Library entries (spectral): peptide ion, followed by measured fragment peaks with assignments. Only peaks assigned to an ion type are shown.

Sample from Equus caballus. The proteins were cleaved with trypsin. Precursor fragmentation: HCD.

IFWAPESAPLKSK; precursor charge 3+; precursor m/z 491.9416
141.10/9 <int AP-CO>
147.11/41 <y1>
159.09/94 <immonium W>
169.10/13 <int AP>
183.15/35 <int PL-CO>
199.11/50 <int PE-CO>
209.09/4 <int PE-H2O>
211.14/27 <int PL>
216.13/15 <y2-H2O>
227.10/43 <int PE>
230.13/30 <int WA-CO>
233.17/97 <a2>
234.14/33 <y2>
242.19/9 <int LK>
256.13/5 <int SAP>
258.12/16 <int WA>
261.16/31 <b2>
286.69/15 <y5 2+>
296.12/18 <int PES-H2O>
306.16/23 <int FW-CO>
314.13/19 <int PES>
334.16/27 <int FW>
339.24/48 <int PLK>
344.23/10 <y3-H2O>
357.22/4 <y7-NH3 2+>
362.24/27 <y3>
385.17/10 <int APES>
405.19/10 <int FWA>
426.27/5 <int PLKS>
447.24/18 <b3>
469.77/12 <y9-H2O 2+>
475.32/11 <y4>
478.77/53 <y9 2+>
518.28/15 <b4>
554.37/6 <y5-H2O>
572.38/100 <y5>
643.41/17 <y6>
730.45/61 <y7>
841.47/12 <y8-H2O>
859.49/33 <y8>
956.54/53 <y9>
1027.58/15 <y10>
Probability: 0.99

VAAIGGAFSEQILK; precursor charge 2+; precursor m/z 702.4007
143.08/3 <int AA>
143.12/33 <a2>
147.11/17 <y1>
157.13/30 <int AI-CO>
171.11/100 <b2>
185.13/10 <int AI>
186.09/8 <int GGA>
217.08/3 <int SE>
228.13/10 <int IGG>
242.15/87 <b3>
242.19/2 <y2-H2O>
258.11/6 <int EQ>
260.20/10 <y2>
299.17/7 <int AIGG>
313.19/3 <int AAIG>
345.14/9 <int SEQ>
373.28/6 <y3>
458.23/5 <int SEQI>
484.31/5 <y4-NH3>
492.21/6 <int FSEQ>
501.34/11 <y4>
630.39/3 <y5>
717.41/12 <y6>
864.49/12 <y7>
903.46/6 <b10>
935.51/6 <y8>
992.55/15 <y9>
1049.56/61 <y10>
1162.65/6 <y11>
1233.68/3 <y12>
Probability: 0.99

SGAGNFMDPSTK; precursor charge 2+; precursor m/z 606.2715
145.06/22 <b2>
147.11/14 <y1>
216.10/12 <b3>
230.15/3 <y2-H2O>
243.11/4 <int AGN>
248.16/16 <y2>
319.14/4 <int GNF>
335.19/10 <y3>
370.13/15 <b5-NH3>
414.23/5 <y4-H2O>
432.24/100 <y4>
547.27/11 <y5>
678.31/13 <y6>
825.39/14 <y7>
996.43/8 <y9>
Probability: 0.99

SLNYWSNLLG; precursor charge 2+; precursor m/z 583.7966
159.09/34 <immonium W>
173.13/83 <a2>
183.11/10 <b2-H2O>
189.12/41 <y2>
201.12/100 <b2>
297.16/4 <b3-H2O>
315.17/63 <b3>
370.15/3 <int WSN-H2O>
388.16/3 <int WSN>
460.22/6 <b4-H2O>
464.19/17 <int NYW>
478.23/21 <b4>
501.25/11 <int WSNL>
646.30/6 <b5-H2O>
647.29/5 <b5-NH3>
664.31/15 <b5>
733.33/6 <b6-H2O>
847.37/4 <b7-H2O>
848.36/4 <b7-NH3>
865.39/6 <b7>
978.48/6 <b8>
Probability: 0.99